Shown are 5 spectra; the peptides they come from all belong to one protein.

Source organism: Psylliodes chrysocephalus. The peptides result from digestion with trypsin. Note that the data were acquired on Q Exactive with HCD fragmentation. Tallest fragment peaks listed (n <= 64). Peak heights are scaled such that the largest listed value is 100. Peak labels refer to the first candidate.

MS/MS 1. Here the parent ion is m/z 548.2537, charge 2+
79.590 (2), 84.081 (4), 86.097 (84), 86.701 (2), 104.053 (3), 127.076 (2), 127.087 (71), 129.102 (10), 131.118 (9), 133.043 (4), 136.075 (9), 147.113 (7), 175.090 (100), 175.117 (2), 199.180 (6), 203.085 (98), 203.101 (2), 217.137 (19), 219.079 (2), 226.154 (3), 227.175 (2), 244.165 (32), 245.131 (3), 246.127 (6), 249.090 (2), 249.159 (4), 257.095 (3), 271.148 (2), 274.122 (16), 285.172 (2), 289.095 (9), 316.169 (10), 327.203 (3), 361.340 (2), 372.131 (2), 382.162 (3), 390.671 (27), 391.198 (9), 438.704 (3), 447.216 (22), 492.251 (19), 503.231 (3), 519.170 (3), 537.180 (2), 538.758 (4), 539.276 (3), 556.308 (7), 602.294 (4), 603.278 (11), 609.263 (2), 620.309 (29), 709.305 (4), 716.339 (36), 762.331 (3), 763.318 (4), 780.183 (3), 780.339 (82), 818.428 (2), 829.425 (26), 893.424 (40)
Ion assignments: 147.113 is y1, 244.165 is y2, 391.198 is y3, 492.251 is y4, 620.309 is y5, 780.339 is y6, 390.671 is y6 2+, 893.424 is y7, 447.216 is y7 2+, 203.085 is b2, 316.169 is b3, 129.102 is y1-H2O, 226.154 is y2-H2O, 327.203 is y3-CH4SO, 556.308 is y5-CH4SO, 602.294 is y5-H2O, 603.278 is y5-NH3, 716.339 is y6-CH4SO, 762.331 is y6-H2O, 763.318 is y6-NH3, 382.162 is y6-NH3 2+, 829.425 is y7-CH4SO, 438.704 is y7-NH3 2+, 175.090 is a2, 217.137 is int(MI-CO), 245.131 is int(MI), 246.127 is int(IC(cam)-CO), 249.090 is int(TM(ox)), 274.122 is int(IC(cam)), 289.095 is int(C(cam)Q), 503.231 is int(IC(cam)QT), 537.180 is int(C(cam)QTM(ox)), 84.081 is K-NH3 immonium, 86.097 is L/I immonium, 104.053 is M immonium, 133.043 is C(cam) immonium
Call: AMIC(cam)QTM(ox)PK, probability 99%

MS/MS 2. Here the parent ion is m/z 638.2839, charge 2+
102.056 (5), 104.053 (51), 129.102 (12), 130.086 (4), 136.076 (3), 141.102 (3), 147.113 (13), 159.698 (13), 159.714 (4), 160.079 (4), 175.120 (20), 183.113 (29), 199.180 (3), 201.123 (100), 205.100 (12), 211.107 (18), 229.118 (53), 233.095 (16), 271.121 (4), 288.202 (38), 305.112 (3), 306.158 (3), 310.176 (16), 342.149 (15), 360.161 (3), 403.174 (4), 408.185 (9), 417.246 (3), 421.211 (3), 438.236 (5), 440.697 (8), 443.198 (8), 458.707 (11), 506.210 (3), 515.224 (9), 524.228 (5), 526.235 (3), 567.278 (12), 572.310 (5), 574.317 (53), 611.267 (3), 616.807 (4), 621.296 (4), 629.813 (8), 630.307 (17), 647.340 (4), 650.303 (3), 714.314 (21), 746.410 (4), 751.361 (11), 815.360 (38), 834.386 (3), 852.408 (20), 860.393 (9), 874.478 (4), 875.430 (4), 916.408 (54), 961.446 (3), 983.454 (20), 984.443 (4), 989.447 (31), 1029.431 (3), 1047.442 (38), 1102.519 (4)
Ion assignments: 147.113 is y1, 310.176 is y2, 438.236 is y3, 567.278 is y4, 714.314 is y5, 815.360 is y6, 408.185 is y6 2+, 916.408 is y7, 458.707 is y7 2+, 1047.442 is y8, 524.228 is y8 2+, 229.118 is b2, 360.161 is b3, 129.102 is y1-H2O, 130.086 is y1-NH3, 421.211 is y3-NH3, 751.361 is y6-CH4SO, 852.408 is y7-CH4SO, 983.454 is y8-CH4SO, 1029.431 is y8-H2O, 515.224 is y8-H2O 2+, 211.107 is b2-H2O, 342.149 is b3-H2O, 443.198 is b4-H2O, 102.056 is a1, 201.123 is a2, 205.100 is int(MT-CO), 233.095 is int(MT), 104.053 is M immonium, 136.076 is Y immonium
Call: EVMTTM(ox)EQYK, probability 99%

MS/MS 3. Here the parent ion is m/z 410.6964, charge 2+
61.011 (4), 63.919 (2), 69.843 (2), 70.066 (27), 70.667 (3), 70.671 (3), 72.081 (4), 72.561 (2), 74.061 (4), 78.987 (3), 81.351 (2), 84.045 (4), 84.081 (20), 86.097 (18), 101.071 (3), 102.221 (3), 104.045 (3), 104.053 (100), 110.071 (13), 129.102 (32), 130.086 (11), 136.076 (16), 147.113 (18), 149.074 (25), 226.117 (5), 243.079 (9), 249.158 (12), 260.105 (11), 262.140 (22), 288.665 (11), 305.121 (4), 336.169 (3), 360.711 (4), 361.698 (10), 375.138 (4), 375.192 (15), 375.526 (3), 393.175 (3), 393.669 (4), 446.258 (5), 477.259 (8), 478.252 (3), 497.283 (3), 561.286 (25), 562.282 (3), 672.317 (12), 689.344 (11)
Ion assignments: 147.113 is y1, 262.140 is y2, 446.258 is y4, 561.286 is y5, 689.344 is y6, 260.105 is b2, 375.138 is b3, 129.102 is y1-H2O, 130.086 is y1-NH3, 672.317 is y6-NH3, 336.169 is y6-H2O 2+, 243.079 is b2-NH3, 84.045 is Q-NH3 immonium, 84.081 is K-NH3 immonium, 86.097 is L/I immonium, 101.071 is Q immonium, 104.053 is M immonium
Call: MQDAIDK, probability 99%

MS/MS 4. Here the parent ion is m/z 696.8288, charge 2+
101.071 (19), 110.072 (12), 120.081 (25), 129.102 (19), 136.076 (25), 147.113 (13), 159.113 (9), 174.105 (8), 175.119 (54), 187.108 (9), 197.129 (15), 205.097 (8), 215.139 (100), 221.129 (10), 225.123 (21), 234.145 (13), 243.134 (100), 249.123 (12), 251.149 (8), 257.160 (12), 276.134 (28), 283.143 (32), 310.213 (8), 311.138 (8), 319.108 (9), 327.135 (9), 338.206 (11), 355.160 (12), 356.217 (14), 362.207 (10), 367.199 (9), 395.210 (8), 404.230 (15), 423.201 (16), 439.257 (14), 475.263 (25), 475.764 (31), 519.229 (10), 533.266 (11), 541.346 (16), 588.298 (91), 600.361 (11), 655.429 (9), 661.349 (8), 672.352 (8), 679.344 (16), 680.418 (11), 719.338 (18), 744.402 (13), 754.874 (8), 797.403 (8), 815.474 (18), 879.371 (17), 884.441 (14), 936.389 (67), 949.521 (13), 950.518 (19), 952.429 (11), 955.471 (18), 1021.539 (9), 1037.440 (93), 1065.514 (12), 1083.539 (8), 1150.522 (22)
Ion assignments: 147.113 is y1, 234.145 is y2, 588.298 is y5, 719.338 is y6, 879.371 is y7, 936.389 is y8, 1037.440 is y9, 1150.522 is y10, 243.134 is b2, 356.217 is b3, 129.102 is y1-H2O, 225.123 is b2-H2O, 338.206 is b3-H2O, 439.257 is b4-H2O, 215.139 is a2, 319.108 is int(TGC(cam)), 355.160 is int(PQE), 101.071 is Q immonium
Call: ELITGC(cam)MPQESK, probability 99%

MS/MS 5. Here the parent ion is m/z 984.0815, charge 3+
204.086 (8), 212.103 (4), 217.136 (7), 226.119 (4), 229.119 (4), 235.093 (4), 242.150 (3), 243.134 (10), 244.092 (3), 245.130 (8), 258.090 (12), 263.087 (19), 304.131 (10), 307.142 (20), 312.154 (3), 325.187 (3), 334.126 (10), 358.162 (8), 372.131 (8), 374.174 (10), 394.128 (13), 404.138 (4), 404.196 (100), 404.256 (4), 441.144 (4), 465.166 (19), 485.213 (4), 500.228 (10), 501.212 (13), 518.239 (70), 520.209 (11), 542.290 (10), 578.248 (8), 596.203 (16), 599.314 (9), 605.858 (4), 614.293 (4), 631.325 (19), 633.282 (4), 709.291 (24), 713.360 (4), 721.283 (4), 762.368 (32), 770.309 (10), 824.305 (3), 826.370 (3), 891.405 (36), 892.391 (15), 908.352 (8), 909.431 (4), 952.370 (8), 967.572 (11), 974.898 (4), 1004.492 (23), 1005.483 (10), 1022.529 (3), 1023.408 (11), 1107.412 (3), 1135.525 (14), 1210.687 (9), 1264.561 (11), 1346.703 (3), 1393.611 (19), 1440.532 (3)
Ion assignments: 307.142 is y2, 404.196 is y3, 518.239 is y4, 631.325 is y5, 762.368 is y6, 891.405 is y7, 1004.492 is y8, 1135.525 is y9, 1264.561 is y10, 1393.611 is y11, 263.087 is b2, 394.128 is b3, 465.166 is b4, 596.203 is b5, 709.291 is b6, 824.305 is b7, 952.370 is b8, 1023.408 is b9, 500.228 is y4-H2O, 501.212 is y4-NH3, 614.293 is y5-NH3, 1440.532 is b13-H2O, 235.093 is a2, 212.103 is int(NP), 217.136 is int(MI-CO), 229.119 is int(ID), 243.134 is int(LE), 244.092 is int(DQ), 245.130 is int(MI), 258.090 is int(PC(cam)), 325.187 is int(LNP), 334.126 is int(MMA), 358.162 is int(VEE), 372.131 is int(NPC(cam)), 374.174 is int(EML), 485.213 is int(LNPC(cam))
Call: MMMAMIDQAC(cam)SSTVEEMLEMLNPC(cam)K, probability 99%

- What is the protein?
  Uncharacterized protein (PSYICH_LOCUS2983, A0A9P0CMK9).

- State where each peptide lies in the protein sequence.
  ELITGCMPQESK (106-117), MMMAMIDQACSSTVEEMLEMLNPCK (126-150), EVMTTMEQYK (163-172), AMICQTMPK (179-187), MQDAIDK (212-218).

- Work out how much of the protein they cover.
  Coverage: 63 of 230 residues, 27%.